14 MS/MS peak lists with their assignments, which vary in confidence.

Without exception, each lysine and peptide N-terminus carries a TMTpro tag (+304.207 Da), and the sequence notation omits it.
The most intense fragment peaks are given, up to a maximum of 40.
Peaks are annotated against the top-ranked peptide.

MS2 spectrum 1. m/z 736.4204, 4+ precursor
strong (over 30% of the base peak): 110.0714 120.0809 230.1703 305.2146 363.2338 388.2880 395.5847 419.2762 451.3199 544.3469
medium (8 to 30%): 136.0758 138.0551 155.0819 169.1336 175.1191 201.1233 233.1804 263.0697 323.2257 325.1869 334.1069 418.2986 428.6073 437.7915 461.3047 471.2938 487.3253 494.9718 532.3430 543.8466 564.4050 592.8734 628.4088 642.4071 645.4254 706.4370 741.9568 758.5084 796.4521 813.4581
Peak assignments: 437.7915 b2^2+, 487.3253 b3^2+, 544.3469 b4^2+, 363.2338 b4^3+, 592.8734 b5^2+, 395.5847 b5^3+, 642.4071 b6^2+, 428.6073 b6^3+, 706.4370 b7^2+, 471.2938 b7^3+, 741.9568 b8^2+, 494.9718 b8^3+, 201.1233 y2-H2O, 263.0697 M[Oxidation]D internal, 325.1869 PVQ internal, 334.1069 AM[Oxidation]D internal, 796.4521 SEFK internal, 110.0714 imm(H), 120.0809 imm(F), 305.2146 whole tag
Peptide: KHVNPVQALSEFKAM[Oxidation]DSI (confidence 90%)
Theoretical neutral mass: 2941.6517 Da
Intensity explained: 58%
Protein's organism: Homo sapiens
Measured neutral mass: 2941.652 Da

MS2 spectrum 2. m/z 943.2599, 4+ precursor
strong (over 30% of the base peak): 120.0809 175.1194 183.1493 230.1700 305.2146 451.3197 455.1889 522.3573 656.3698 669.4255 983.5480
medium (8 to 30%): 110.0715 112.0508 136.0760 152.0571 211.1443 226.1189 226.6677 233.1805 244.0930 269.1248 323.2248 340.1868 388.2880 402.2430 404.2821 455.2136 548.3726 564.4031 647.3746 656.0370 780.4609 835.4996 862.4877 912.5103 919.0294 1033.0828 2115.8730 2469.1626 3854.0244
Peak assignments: 451.3197 y1, 522.3573 y2, 669.4255 y3, 912.5103 y5, 647.3746 b3, 862.4877 b9^2+, 919.0294 b10^2+, 983.5480 b11^2+, 656.0370 b11^3+, 1033.0828 b12^2+, 780.4609 y4-NH3, 183.1493 PL-CO internal, 211.1443 PL internal, 244.0930 DQ internal, 269.1248 PGN internal, 340.1868 PLE internal, 455.1889 PGNAD internal, 455.2136 DPLE internal, 120.0809 imm(F), 305.2146 whole tag, 656.3698 b11^3+ isotope
Peptide: ARDDTKEWLIEVPGNADPLEDQFAK (confidence 90%)
Theoretical neutral mass: 3769.0144 Da
Intensity explained: 64%
Protein's organism: Homo sapiens
Measured neutral mass: 3769.010 Da

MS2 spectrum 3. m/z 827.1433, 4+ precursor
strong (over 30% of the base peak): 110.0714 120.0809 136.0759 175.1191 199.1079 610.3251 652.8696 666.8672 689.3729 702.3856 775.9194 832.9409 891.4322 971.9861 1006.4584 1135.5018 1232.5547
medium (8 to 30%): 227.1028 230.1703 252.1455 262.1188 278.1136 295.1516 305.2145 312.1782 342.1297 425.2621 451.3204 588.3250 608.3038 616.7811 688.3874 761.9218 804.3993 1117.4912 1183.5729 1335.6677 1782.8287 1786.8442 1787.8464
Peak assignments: 175.1191 y1, 312.1782 y2, 425.2621 y3, 588.3250 y4, 689.3729 y5, 804.3993 y6, 891.4322 y7, 1006.4584 y8, 1135.5018 y9, 1232.5547 y10, 616.7811 y10^2+, 608.3038 b3, 610.3251 b8^2+, 666.8672 b9^2+, 702.3856 b10^2+, 775.9194 b11^2+, 832.9409 b12^2+, 971.9861 b14^2+, 295.1516 y2-NH3, 1117.4912 y9-H2O, 199.1079 PE-CO internal, 227.1028 PE internal, 262.1188 FN internal, 278.1136 NY internal, 342.1297 PED internal, 110.0714 imm(H), 120.0809 imm(F), 136.0759 imm(Y), 305.2145 whole tag
Peptide: GMDIERVNIAFNYDMPEDSDTYLHR (confidence 99%)
Theoretical neutral mass: 3304.5454 Da
Intensity explained: 87%
Protein's organism: Homo sapiens
Measured neutral mass: 3304.544 Da

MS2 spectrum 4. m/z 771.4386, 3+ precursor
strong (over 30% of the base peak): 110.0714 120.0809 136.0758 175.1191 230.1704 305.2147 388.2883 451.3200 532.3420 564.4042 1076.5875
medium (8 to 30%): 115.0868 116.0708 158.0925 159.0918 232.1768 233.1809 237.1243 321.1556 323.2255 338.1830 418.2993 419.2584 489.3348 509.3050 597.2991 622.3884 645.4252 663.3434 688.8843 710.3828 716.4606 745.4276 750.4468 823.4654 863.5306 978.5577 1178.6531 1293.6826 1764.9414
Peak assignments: 175.1191 y1, 338.1830 y2, 597.2991 y5, 710.3828 y6, 823.4654 y7, 1178.6531 y10, 1293.6826 y11, 419.2584 b1, 532.3420 b2, 645.4252 b3, 716.4606 b4, 863.5306 b5, 688.8843 b9^2+, 745.4276 b10^2+, 158.0925 y1-NH3, 321.1556 y2-NH3, 120.0809 imm(F), 136.0758 imm(Y), 305.2147 whole tag
Peptide: NILAFRDQNILLGTTYR (confidence 99%)
Theoretical neutral mass: 2311.2973 Da
Intensity explained: 52%
Protein's organism: Homo sapiens
Measured neutral mass: 2311.294 Da

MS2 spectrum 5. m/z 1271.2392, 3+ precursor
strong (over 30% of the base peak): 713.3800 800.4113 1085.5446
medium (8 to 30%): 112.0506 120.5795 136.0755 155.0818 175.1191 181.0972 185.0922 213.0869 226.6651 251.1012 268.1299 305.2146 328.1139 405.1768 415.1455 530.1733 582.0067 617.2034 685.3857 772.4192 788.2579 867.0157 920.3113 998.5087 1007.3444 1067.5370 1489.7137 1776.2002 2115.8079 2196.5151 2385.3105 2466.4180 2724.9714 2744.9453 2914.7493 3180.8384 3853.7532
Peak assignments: 920.3113 y8, 1007.3444 y9, 713.3800 b4, 800.4113 b5, 998.5087 b7, 1085.5446 b8, 1489.7137 b12, 1067.5370 b8-H2O, 685.3857 a4, 772.4192 a5, 328.1139 PDD internal, 405.1768 SPGY internal, 415.1455 SPDD internal, 530.1733 PDDSD internal, 136.0755 imm(Y), 305.2146 whole tag
Peptide: GSTYSPTSPGYSPTSPTYSLTSPAISPDDSDEEN (confidence 60%); or another sequence or form (confidence 40%)
Measured neutral mass: 3810.696 Da

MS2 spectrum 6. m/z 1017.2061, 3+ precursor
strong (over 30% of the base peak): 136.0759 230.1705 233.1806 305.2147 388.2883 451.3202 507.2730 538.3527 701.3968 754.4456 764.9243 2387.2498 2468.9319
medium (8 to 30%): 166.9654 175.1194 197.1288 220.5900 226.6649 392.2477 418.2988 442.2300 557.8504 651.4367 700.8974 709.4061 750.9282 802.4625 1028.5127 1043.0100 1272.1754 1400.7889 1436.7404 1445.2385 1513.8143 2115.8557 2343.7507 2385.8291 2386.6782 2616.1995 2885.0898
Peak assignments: 451.3202 y1, 538.3527 y2, 651.4367 y3, 754.4456 y4, 1272.1754 y20^2+, 392.2477 b1, 507.2730 b2, 802.4625 b5, 136.0759 imm(Y), 305.2147 whole tag
Peptide: SDPVVSYRETVSEESNVLCLSK (confidence 90%)
Theoretical neutral mass: 3048.5935 Da
Intensity explained: 33%
Protein's organism: Homo sapiens
Measured neutral mass: 3048.596 Da

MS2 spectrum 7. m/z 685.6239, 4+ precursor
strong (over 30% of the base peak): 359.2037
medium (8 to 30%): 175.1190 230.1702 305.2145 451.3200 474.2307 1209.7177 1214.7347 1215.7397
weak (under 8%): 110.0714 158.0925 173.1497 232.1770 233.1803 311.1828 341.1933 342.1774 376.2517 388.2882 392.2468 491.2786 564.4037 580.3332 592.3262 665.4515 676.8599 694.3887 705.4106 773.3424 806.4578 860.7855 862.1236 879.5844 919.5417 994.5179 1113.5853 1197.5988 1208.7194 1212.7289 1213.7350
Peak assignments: 175.1190 y1, 359.2037 y3, 474.2307 y4, 773.3424 y7, 676.8599 y9^2+, 392.2468 b1, 580.3332 b5^2+, 694.3887 b7^2+, 158.0925 y1-NH3, 341.1933 y3-H2O, 342.1774 y3-NH3, 305.2145 whole tag
Peptide: SGKYDLDFKSPDDPSR (confidence 90%)
Theoretical neutral mass: 2738.4697 Da
Intensity explained: 56%
Protein's organism: Homo sapiens
Measured neutral mass: 2738.466 Da

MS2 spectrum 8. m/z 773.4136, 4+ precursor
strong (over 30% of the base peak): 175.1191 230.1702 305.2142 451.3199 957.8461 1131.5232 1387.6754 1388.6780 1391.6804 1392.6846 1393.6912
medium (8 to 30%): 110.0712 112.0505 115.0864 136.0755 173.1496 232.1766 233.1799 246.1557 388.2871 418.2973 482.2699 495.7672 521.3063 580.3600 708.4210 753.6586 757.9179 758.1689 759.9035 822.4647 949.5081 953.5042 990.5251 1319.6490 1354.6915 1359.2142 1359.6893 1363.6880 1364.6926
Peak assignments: 451.3199 y1, 580.3600 y2, 708.4210 y3, 822.4647 y4, 953.5042 y5, 990.5251 b7, 495.7672 b7^2+, 305.2142 whole tag
Peptide: GGTRGQEPQM[Oxidation]KETIMNQEK (confidence 85%); or another sequence or form (confidence 15%)
Theoretical neutral mass: 3089.6419 Da
Intensity explained: 18%
Protein's organism: Homo sapiens
Measured neutral mass: 3089.625 Da

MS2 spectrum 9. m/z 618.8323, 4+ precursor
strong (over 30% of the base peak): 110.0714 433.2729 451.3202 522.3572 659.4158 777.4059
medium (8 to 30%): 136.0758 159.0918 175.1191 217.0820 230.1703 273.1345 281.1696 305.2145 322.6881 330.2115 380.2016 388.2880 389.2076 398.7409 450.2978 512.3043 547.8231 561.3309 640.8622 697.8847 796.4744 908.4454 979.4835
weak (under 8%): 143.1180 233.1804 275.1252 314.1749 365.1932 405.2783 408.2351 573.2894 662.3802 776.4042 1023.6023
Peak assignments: 451.3202 y1, 522.3572 y2, 659.4158 y3, 330.2115 y3^2+, 796.4744 y4, 398.7409 y4^2+, 1023.6023 y7, 512.3043 y7^2+, 547.8231 y8^2+, 640.8622 y9^2+, 697.8847 y10^2+, 433.2729 b1, 561.3309 b2, 662.3802 b3, 777.4059 b4, 908.4454 b5, 979.4835 b6, 405.2783 a1, 217.0820 TD internal, 275.1252 HH internal, 365.1932 GGLH internal, 110.0714 imm(H), 159.0918 imm(W), 305.2145 whole tag
Peptide: QQTDMAVNWAGGLHHAK (confidence 99%)
Theoretical neutral mass: 2471.2989 Da
Intensity explained: 79%
Protein's organism: Homo sapiens
Measured neutral mass: 2471.300 Da

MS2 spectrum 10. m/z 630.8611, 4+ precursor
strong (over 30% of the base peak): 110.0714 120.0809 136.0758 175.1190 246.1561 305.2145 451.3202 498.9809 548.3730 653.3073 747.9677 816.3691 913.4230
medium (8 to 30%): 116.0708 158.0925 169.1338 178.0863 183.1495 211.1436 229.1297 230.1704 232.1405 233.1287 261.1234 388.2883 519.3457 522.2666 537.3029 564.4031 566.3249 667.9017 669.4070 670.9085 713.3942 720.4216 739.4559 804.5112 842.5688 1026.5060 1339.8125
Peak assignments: 175.1190 y1, 246.1561 y2, 522.2666 y4, 653.3073 y5, 816.3691 y6, 913.4230 y7, 1026.5060 y8, 747.9677 b7^2+, 498.9809 b7^3+, 804.5112 b8^2+, 158.0925 y1-NH3, 229.1297 y2-NH3, 739.4559 b7-NH3^2+, 183.1495 PL-CO internal, 211.1436 PL internal, 233.1287 PY-CO internal, 261.1234 PY internal, 120.0809 imm(F), 136.0758 imm(Y), 305.2145 whole tag
Peptide: KLRPLYDIPYMFEAR (confidence 99%)
Theoretical neutral mass: 2519.4220 Da
Intensity explained: 65%
Protein's organism: Homo sapiens
Measured neutral mass: 2519.415 Da

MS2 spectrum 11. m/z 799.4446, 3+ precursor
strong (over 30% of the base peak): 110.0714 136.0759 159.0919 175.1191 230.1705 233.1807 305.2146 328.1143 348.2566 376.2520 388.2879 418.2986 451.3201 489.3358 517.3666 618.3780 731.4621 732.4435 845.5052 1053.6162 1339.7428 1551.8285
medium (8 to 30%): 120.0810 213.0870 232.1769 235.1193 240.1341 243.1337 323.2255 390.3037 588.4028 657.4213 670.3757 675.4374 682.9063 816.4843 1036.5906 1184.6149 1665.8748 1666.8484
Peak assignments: 175.1191 y1, 1053.6162 y5, 1339.7428 y8, 670.3757 y8^2+, 1551.8285 y10, 1665.8748 y11, 376.2520 b1, 489.3358 b2, 618.3780 b3, 731.4621 b4, 845.5052 b5, 1036.5906 y5-NH3, 348.2566 a1, 213.0870 PD internal, 243.1337 IE internal, 136.0759 imm(Y), 159.0919 imm(W), 305.2146 whole tag
Peptide: AIEINPDSAQPYKWR (confidence 99%)
Theoretical neutral mass: 2395.3145 Da
Intensity explained: 56%
Measured neutral mass: 2395.312 Da

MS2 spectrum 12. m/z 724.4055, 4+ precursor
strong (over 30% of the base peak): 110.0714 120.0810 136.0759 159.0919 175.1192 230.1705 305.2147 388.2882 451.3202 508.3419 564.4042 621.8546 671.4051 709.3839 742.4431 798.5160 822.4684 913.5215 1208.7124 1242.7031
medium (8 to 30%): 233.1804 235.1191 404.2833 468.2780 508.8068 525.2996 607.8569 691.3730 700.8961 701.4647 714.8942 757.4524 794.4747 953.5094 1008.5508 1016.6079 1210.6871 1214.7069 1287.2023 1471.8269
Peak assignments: 451.3202 y1, 564.4042 y2, 701.4647 y3, 798.5160 y4, 468.2780 b1, 525.2996 b2, 709.3839 b4, 822.4684 b5, 953.5094 b6, 691.3730 b4-H2O, 794.4747 a5, 110.0714 imm(H), 136.0759 imm(Y), 159.0919 imm(W), 305.2147 whole tag
Peptide: YGPSLMPGGNKEAWPHIK (confidence 99%)
Theoretical neutral mass: 2893.6094 Da
Intensity explained: 44%
Protein's organism: Homo sapiens
Measured neutral mass: 2893.593 Da

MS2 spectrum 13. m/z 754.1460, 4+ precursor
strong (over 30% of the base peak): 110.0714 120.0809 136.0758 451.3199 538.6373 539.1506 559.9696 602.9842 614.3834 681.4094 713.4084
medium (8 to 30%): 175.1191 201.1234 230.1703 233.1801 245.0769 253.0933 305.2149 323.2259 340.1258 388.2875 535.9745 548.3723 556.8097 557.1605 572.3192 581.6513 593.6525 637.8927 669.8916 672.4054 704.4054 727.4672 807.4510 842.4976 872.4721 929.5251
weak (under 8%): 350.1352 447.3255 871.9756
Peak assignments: 451.3199 y1, 614.3834 y2, 727.4672 y3, 842.4976 y4, 929.5251 y5, 556.8097 b6^2+, 669.8916 b8^2+, 713.4084 b9^2+, 559.9696 b11^3+, 602.9842 b12^3+, 704.4054 b9-H2O^2+, 201.1234 IS internal, 245.0769 DE internal, 253.0933 HD internal, 340.1258 SHD internal, 350.1352 FSD internal, 110.0714 imm(H), 120.0809 imm(F), 136.0758 imm(Y), 305.2149 whole tag
Peptide: M[Oxidation]IIYRDLISHDEMFSDIYK (confidence 99%)
Theoretical neutral mass: 3012.5586 Da
Intensity explained: 67%
Protein's organism: Homo sapiens
Measured neutral mass: 3012.555 Da

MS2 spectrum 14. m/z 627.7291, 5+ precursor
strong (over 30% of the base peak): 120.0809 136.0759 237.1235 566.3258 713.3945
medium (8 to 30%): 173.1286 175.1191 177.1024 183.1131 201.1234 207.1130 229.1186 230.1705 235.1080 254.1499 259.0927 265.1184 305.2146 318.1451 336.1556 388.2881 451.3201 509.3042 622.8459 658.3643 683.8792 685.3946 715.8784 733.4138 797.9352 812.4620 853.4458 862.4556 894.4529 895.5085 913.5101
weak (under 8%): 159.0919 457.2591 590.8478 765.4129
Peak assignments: 451.3201 y1, 622.8459 y8^2+, 658.3643 y9^2+, 715.8784 y10^2+, 765.4129 y11^2+, 894.4529 y13^2+, 509.3042 b2, 566.3258 b3, 713.3945 b4, 812.4620 b5, 913.5101 b6, 590.8478 y8-CH4SO^2+, 683.8792 y10-CH4SO^2+, 733.4138 y11-CH4SO^2+, 862.4556 y13-CH4SO^2+, 685.3946 a4, 173.1286 VT-CO internal, 183.1131 VT-H2O internal, 201.1234 VT internal, 207.1130 YA-CO internal, 229.1186 VE internal, 235.1080 YA internal, 237.1235 TY-CO internal, 259.0927 EE internal, 265.1184 TY internal, 318.1451 TYA-H2O internal, 336.1556 TYA internal, 120.0809 imm(F), 136.0759 imm(Y), 305.2146 whole tag
Peptide: GFGFVTYATVEEVDAAM[Oxidation]NARPHK (confidence 99%)
Theoretical neutral mass: 3133.6152 Da
Intensity explained: 86%
Measured neutral mass: 3133.609 Da

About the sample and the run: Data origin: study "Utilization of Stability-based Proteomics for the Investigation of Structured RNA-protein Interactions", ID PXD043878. The sample was prepared from Homo sapiens. Experimental condition: strain: LNCaP; material: nuclear lysate. Proteolysis: trypsin. Which instrument and fragmentation? Orbitrap Exploris 480 and HCD.